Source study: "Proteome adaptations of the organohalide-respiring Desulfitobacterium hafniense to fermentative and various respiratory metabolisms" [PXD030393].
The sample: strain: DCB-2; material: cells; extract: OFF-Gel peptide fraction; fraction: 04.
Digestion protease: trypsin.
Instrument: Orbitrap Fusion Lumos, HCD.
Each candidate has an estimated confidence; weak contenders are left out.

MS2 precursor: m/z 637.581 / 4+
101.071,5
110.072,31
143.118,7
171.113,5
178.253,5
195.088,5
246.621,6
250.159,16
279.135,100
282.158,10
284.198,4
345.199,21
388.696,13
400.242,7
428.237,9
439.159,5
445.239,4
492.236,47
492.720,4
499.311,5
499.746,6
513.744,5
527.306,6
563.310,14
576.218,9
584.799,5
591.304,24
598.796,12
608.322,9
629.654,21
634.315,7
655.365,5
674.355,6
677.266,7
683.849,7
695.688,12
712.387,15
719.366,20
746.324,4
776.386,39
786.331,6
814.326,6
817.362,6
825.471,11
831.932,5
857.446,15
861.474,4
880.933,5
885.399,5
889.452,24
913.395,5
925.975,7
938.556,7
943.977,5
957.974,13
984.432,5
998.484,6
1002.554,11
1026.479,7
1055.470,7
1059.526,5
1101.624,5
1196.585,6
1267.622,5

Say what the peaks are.
279.135 is y2, 492.236 is b2, 776.386 is b5, 110.072 is H immonium, 591.304 is b3, 889.452 is b14++, 345.199 is b1, 719.366 is b4, 712.387 is b5-CH4SO, 563.310 is a3, 957.974 is b15++, 695.688 is b17+++, 1002.554 is b7, 825.471 is b6-CH4SO, 428.237 is b2-CH4SO, 938.556 is b7-CH4SO, 143.118 is int GI-CO, 527.306 is b3-CH4SO, 1101.624 is b8, 101.071 is Q immonium, 171.113 is int GI, 831.932 is b13++, 655.365 is b4-CH4SO, 195.088 is int HG, 439.159 is int GHED, 880.933 is b14-NH3++, 284.198 is int GIL

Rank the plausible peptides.
(+229.16)-DM(+15.99)VQGILVTHGHEDHIGALPY - 99%

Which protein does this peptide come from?
Ribonuclease J (rnj, B8FQY7), residues 63 to 83.